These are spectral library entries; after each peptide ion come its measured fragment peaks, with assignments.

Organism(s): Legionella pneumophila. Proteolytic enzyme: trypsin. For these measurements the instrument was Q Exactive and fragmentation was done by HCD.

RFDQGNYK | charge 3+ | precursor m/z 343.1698
101.07  14 (imm Q); 110.07  5; 112.09  12 (imm R-NH3); 120.08  18 (imm F); 129.07  4; 129.10  54 (y1-H2O); 130.09  22 (y1-NH3); 136.08  33 (imm Y);
138.59  13; 142.12  4; 143.12  5; 144.59  6; 147.11  32 (y1); 157.11  8; 166.09  4; 169.13  5;
172.07  6; 181.13  5; 187.14  100; 209.09  6; 213.77  11; 213.77  5; 213.78  5; 215.14  8;
225.10  4; 226.08  24; 226.12  15; 227.10  5; 233.09  8; 234.14  7; 244.13  18; 250.12  7;
251.10  13; 253.09  16; 257.13  10; 259.16  6; 271.13  10; 276.18  17 (a2); 283.10  6; 288.18  4;
292.16  5 (y2-H2O); 302.36  12; 304.18  32 (b2); 310.18  24 (y2); 316.18  12; 321.20  8; 334.67  9; 337.19  7;
347.22  6; 355.16  8; 355.20  8; 383.19  5; 401.19  4 (b3-H2O); 406.21  4 (y3-H2O); 407.19  31 (y3-NH3); 419.20  43 (b3);
424.22  9 (y3); 434.26  8; 436.23  48; 464.21  8 (y4-NH3); 470.22  28; 481.24  30 (y4); 583.31  6; 592.27  16 (y5-NH3)
Match probability: 0.99

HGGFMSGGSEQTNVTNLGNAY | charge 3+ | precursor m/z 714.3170
101.07  33 (imm Q); 102.06  22 (imm E); 110.07  30 (imm H); 120.08  29 (imm F); 126.06  16; 129.10  35; 136.08  71 (imm Y); 138.05  48;
147.11  28; 165.05  34; 172.07  15; 173.13  61; 182.08  100 (y1); 185.16  17; 186.09  14; 187.11  19;
188.07  15; 195.09  16 (b2); 199.18  33; 201.12  30; 205.10  15; 212.10  52; 212.93  26; 213.16  20;
216.10  45; 227.18  33; 228.13  17; 253.12  39 (y2); 258.11  20; 265.12  21; 302.15  61; 302.37  21;
311.11  31; 316.15  37; 344.14  17; 345.21  30; 353.18  25; 358.16  29; 372.13  47; 376.17  22;
378.20  23; 399.18  16 (b4); 413.16  18; 429.23  14; 530.22  37 (b5); 571.28  15; 602.35  36; 605.29  20;
608.79  14; 611.27  16; 617.25  21 (b6); 695.30  17 (b14++); 704.36  26; 731.29  25 (b8); 800.31  18 (b9-H2O); 817.44  17;
818.32  25 (b9); 943.55  32; 947.37  23 (b10); 1055.54  38; 1056.54  61; 1075.43  19 (b11); 1203.62  15; 1216.57  20
Match probability: 0.99

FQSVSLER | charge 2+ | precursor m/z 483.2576
101.07  3 (imm Q); 102.06  1 (imm E); 103.05  2; 110.07  4; 120.08  100 (imm F); 129.10  4; 130.09  1; 131.05  1;
136.08  5; 141.10  1; 143.12  2; 147.11  2; 156.08  1; 157.13  2; 159.11  2; 165.10  37;
171.11  1; 173.13  6 (internal SL-CO); 175.12  11 (y1); 186.09  1; 187.14  3; 201.12  3 (internal SL); 214.36  4; 215.14  1 (internal LE-CO);
216.10  2 (internal QS); 221.13  1; 231.11  1; 233.17  9; 242.08  5; 243.13  1 (internal LE); 244.13  1 (y4-NH3++); 244.17  2;
248.14  2 (a2); 249.16  1; 259.11  13 (b2-NH3); 271.18  2; 276.13  20 (b2); 287.14  2 (y2-NH3); 297.16  3; 302.37  3;
304.16  3 (y2); 345.16  4 (b3-H2O); 352.19  2; 352.69  3; 363.17  4 (b3); 400.72  4 (y7-H2O++); 407.23  1; 417.25  3 (y3);
440.26  1; 460.22  2; 487.25  2 (y4-NH3); 504.28  19 (y4); 603.35  12 (y5); 605.29  1; 606.32  1; 607.33  2;
672.37  4 (y6-H2O); 690.38  87 (y6); 703.38  3; 704.38  7; 718.37  2; 783.40  2; 801.41  14 (y7-NH3); 818.44  5 (y7)
Match probability: 0.99

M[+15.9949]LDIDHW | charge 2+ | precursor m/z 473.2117
110.07  69 (imm H); 120.08  48; 124.11  5; 130.03  6; 141.10  12; 156.08  6; 159.09  47 (imm W); 166.09  6;
169.13  51; 183.15  7; 188.07  42; 197.13  9 (b2-CH4SO); 205.10  21 (y1); 211.14  7; 212.68  13; 225.10  8 (internal DH-CO);
233.13  100 (a2); 233.16  21; 253.09  22 (internal DH); 261.13  17 (b2); 262.14  8; 280.11  47; 302.36  9; 308.11  13;
312.16  7 (b3-CH4SO); 313.15  8; 315.16  6; 324.15  7 (y2-H2O); 325.17  7; 339.17  8; 342.16  43 (y2); 343.69  11;
348.17  6; 352.19  6; 366.18  11 (internal IDH); 376.15  11 (b3); 404.68  19; 414.23  5; 425.24  8 (b4-CH4SO); 432.21  8;
439.17  8 (y3-H2O); 441.21  35 (prec-CH4SO++); 453.21  12; 457.18  25 (y3); 467.21  11; 476.23  6; 481.20  24 (internal DIDH); 499.21  6;
540.27  21 (b5-CH4SO); 552.26  7 (y4-H2O); 570.27  18 (y4); 576.28  7; 589.32  6; 594.29  6; 604.27  12; 622.28  6;
649.33  5; 667.28  11 (y5-H2O); 677.33  9 (b6-CH4SO); 685.29  54 (y5); 686.37  22; 790.35  7; 798.38  13 (y6); 808.36  37
Match probability: 0.99

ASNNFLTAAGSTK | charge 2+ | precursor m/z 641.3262
113.07  3; 120.08  6 (imm F); 129.10  5 (y1-H2O); 130.09  3 (y1-NH3); 131.08  7 (a2); 141.07  3 (b2-H2O); 143.12  4; 147.11  7 (y1);
159.08  9 (b2); 175.12  3; 184.07  5 (internal SN-H2O); 197.13  4 (internal LT-H2O); 201.10  5 (internal NN-CO); 202.08  7 (internal SN); 212.07  6; 212.71  7;
212.72  7; 215.14  6 (internal LT); 229.09  18 (internal NN); 234.12  4 (internal NF-CO); 248.16  8 (y2); 255.11  3 (b3-H2O); 262.12  4 (internal NF); 273.12  4 (b3);
299.10  2; 302.36  9; 316.12  4 (internal SNN); 335.19  7 (y3); 342.14  8; 352.12  2; 353.11  4; 359.13  4;
370.14  12 (b4-NH3); 376.16  10 (internal NNF); 387.16  13 (b4); 392.21  20 (y4); 401.14  3; 418.17  3; 463.19  3 (internal SNNF); 463.25  25 (y5);
471.20  3; 472.18  12; 489.21  16; 500.18  10; 506.24  5 (a5); 516.28  3 (y6-H2O); 517.20  10 (b5-NH3); 534.23  15 (b5);
534.29  33 (y6); 585.27  4; 602.29  4; 613.26  4; 617.33  5 (y7-H2O); 635.34  87 (y7); 730.41  8 (y8-H2O); 748.42  100 (y8);
895.49  37 (y9); 916.54  4; 992.50  3 (y10-NH3); 1009.53  18 (y10); 1038.49  4; 1106.55  5 (y11-NH3); 1123.57  5 (y11); 1221.57  5
Match probability: 0.99

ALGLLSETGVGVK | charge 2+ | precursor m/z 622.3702
101.07  5; 110.07  4; 116.07  26; 120.08  12; 129.10  6 (y1-H2O); 130.09  4 (y1-NH3); 136.08  7; 143.12  12 (internal LG-CO);
147.11  7 (y1); 157.13  54 (a2); 165.06  4; 166.09  6; 169.13  22; 171.11  8 (internal LG); 182.08  10; 185.13  31 (b2);
185.17  5; 188.07  5; 197.09  4; 197.13  84; 199.18  5 (internal LL-CO); 205.10  4; 213.16  5; 215.10  6;
215.14  10; 217.13  5; 219.15  3; 227.18  4 (internal LL); 229.16  47 (y2-NH3); 242.15  55 (b3); 243.13  12; 244.09  14;
245.13  12; 253.19  5; 279.13  100; 284.20  11 (internal LGL); 294.18  4; 295.13  3; 302.36  12; 303.20  14 (y3);
310.21  6; 327.24  22 (a4); 343.16  14; 344.20  35; 355.23  22 (b4); 358.18  5; 362.17  7; 368.18  26;
386.19  13; 424.26  4; 426.20  47; 440.32  6; 441.25  5; 457.25  4; 459.29  7 (y5); 560.34  15 (y6);
641.36  7; 689.38  14 (y7); 758.41  4 (y8-H2O); 776.42  66 (y8); 871.49  5 (y9-H2O); 889.50  55 (y9); 1002.59  5 (y10); 1059.61  38 (y11)
Match probability: 0.99